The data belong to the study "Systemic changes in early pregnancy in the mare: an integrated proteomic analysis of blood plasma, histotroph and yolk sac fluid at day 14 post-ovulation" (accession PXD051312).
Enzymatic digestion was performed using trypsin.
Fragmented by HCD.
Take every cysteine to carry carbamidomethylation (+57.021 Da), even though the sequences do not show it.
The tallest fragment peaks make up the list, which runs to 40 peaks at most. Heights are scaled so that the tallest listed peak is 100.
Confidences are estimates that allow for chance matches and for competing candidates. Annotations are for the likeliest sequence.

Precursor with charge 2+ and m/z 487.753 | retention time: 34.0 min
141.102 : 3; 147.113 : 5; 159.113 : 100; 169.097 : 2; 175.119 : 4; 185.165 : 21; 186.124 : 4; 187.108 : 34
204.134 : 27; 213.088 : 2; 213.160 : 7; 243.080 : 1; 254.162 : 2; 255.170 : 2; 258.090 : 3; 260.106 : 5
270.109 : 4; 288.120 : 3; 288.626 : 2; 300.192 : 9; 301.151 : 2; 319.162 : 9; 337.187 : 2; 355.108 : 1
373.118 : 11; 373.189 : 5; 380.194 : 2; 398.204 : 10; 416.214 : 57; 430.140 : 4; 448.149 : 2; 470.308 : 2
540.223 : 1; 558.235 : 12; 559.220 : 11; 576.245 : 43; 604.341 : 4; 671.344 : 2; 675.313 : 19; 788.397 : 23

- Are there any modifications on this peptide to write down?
  No modification to report.

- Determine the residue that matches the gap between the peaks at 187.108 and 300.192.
  It works out to 113.084, which fits leucine or isoleucine (L/I) (residue mass 113.084).

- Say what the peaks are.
  y1 +K (147.11) | y2 +G (204.13) | y3 +D (319.16) | y4 +P (416.21) | y5 +C (576.25) | y5^2 (288.63) | y6 +V (675.31) | y7 +L (788.40) | b2 +SV (187.11) | b3 +L (300.19) | y2-H2O (186.12) | y3-H2O (301.15) | y4-H2O (398.20) | y5-H2O (558.24) | y5-NH3 (559.22) | b2-H2O (169.10) | a2 (159.11) | int VL-CO (185.17) | int PD (213.09) | int VL (213.16) | int CP (258.09) | int VC (260.11) | int PDG (270.11) | int CPD (373.12) | int LVC (373.19) | int CPDG (430.14)

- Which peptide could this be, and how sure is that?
  SVLVCPDGK
Probability: 99%
Next best: n/a